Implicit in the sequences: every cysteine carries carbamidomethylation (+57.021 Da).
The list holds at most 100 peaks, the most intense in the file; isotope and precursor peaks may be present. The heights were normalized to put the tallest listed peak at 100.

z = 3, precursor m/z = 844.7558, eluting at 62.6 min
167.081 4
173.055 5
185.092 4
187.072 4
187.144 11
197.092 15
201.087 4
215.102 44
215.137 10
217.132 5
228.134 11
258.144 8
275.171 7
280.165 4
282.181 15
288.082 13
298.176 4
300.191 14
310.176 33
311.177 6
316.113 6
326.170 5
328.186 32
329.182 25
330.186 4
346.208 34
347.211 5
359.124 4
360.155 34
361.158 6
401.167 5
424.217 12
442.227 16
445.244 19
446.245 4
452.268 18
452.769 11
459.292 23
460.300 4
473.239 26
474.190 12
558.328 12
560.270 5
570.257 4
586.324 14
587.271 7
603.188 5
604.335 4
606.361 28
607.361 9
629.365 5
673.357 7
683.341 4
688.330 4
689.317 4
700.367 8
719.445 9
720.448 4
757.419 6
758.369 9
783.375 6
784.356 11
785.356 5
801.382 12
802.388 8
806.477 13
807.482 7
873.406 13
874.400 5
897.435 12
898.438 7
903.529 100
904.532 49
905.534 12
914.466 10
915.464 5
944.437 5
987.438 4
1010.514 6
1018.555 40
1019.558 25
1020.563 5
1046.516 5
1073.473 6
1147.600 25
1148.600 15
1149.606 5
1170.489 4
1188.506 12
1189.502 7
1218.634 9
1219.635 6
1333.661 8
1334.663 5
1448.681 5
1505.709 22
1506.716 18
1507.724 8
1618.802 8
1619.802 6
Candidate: [Acetyl]-ATLNPFDLLGDDAEDPSLFIAQK, probability 99%
Modifications: acetylation on the N-terminus | Calculated mass: 2531.2432 Da | Bond coverage: 18 of 22 | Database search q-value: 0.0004 | Neutral mass: 2531.246 Da | Order not fixed by the main ion series: A1-T2, P5-D7, Q22-K23
Peak identities: 167.081 int PS-H2O | 173.055 int GD | 185.092 int PS | 187.072 int DA | 187.144 int TL-CO | 197.092 b2-H2O | 201.087 int AE | 215.102 b2 | 215.137 int TL | 228.134 int LN | 258.144 y2-NH3 | 275.171 y2 | 280.165 int PSL-H2O | 288.082 int GDD | 298.176 int PSL | 300.191 a3 | 310.176 b3-H2O | 311.177 b3-H2O isotope | 316.113 int DAE | 328.186 b3 | 329.182 y3-NH3 | 330.186 y3-NH3 isotope | 346.208 y3 | 347.211 y3 isotope | 360.155 int PFD | 361.158 int PFD isotope | 401.167 int LGDD | 424.217 b4-H2O | 442.227 b4 | 445.244 int PSLF | 446.245 int PSLF isotope | 452.268 y8++ | 452.769 y8++ isotope | 459.292 y4 | 473.239 int PFDL | 558.328 int PSLFI | 586.324 int PFDLL | 606.361 y5 | 607.361 y5 isotope | 629.365 int PSLFIA | 719.445 y6 | 720.448 y6 isotope | 784.356 b7-NH3 | 785.356 b7-NH3 isotope | 801.382 b7 | 802.388 b7 isotope | 806.477 y7 | 807.482 y7 isotope | 897.435 b8-NH3 | 898.438 b8-NH3 isotope | 903.529 y8 | 904.532 y8 isotope | 905.534 y8 2nd isotope | 914.466 b8 | 915.464 b8 isotope | 1010.514 b9-NH3 | 1018.555 y9 | 1019.558 y9 isotope | 1020.563 y9 2nd isotope | 1147.600 y10 | 1148.600 y10 isotope | 1149.606 y10 2nd isotope | 1218.634 y11 | 1219.635 y11 isotope | 1333.661 y12 | 1334.663 y12 isotope | 1448.681 y13 | 1505.709 y14 | 1506.716 y14 isotope | 1507.724 y14 2nd isotope | 1618.802 y15 | 1619.802 y15 isotope

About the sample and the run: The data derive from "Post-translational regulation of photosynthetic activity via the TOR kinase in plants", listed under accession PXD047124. Origin (species): Nicotiana benthamiana. Sample details: material: leaf; treatment: AZD-8055 (TOR inhibitor); dose: 10 µM. Protein digestion was performed with trypsin. Run on Q Exactive, fragmented with HCD.